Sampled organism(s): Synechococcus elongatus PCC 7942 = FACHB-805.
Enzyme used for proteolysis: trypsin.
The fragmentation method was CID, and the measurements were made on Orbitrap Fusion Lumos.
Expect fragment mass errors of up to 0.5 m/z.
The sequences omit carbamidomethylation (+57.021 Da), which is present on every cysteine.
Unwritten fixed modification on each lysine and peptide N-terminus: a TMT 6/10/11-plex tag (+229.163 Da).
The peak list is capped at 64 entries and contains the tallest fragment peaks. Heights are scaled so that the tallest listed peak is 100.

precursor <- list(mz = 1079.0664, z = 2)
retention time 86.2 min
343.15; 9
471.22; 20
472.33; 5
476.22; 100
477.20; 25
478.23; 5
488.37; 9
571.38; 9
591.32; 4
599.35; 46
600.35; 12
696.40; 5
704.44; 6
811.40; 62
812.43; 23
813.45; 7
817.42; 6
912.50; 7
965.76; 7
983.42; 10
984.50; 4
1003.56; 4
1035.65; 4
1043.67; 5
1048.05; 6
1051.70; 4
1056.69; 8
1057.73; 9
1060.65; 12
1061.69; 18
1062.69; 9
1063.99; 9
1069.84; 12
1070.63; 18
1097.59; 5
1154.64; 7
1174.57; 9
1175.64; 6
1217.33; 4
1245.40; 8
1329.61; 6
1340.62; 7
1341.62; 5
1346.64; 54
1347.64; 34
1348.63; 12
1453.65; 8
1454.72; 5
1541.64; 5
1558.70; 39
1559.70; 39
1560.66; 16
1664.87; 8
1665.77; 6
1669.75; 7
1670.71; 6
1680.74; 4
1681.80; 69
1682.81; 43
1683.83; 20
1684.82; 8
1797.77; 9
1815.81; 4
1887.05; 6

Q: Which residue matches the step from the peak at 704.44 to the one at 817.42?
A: Observed difference: 112.98. Matching residue: leucine or isoleucine (L/I). Residue mass: 113.08.

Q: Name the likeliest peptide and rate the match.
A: LQQPDTANGWILDGFPR
Est. probability: 0.99

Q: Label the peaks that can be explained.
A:
343.15 b1
471.22 b2
472.33 b2 M+1
476.22 y4
477.20 y4 M+1
571.38 a3
591.32 y5
599.35 b3
600.35 b3 M+1
696.40 b4
704.44 y6
811.40 b5
812.43 b5 M+1
817.42 y7
912.50 b6
983.42 b7
984.50 b7 M+1
1003.56 y8
1060.65 y9
1069.84 p-H2O^2+
1097.59 b8
1154.64 b9
1174.57 y10
1175.64 y10 M+1
1245.40 y11
1329.61 y12-NH3
1340.62 b10
1341.62 b10 M+1
1346.64 y12
1347.64 y12 M+1
1453.65 b11
1454.72 b11 M+1
1541.64 y14-NH3
1558.70 y14
1559.70 y14 M+1
1664.87 b13-NH3
1665.77 b13-NH3 M+1
1669.75 y15-NH3
1670.71 y15-NH3 M+1
1681.80 b13
1682.81 b13 M+1
1797.77 y16-NH3

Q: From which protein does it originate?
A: Adenylate kinase (adk, Q31L26), residues 73 to 89.

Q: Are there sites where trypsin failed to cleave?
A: Missed sites: 0.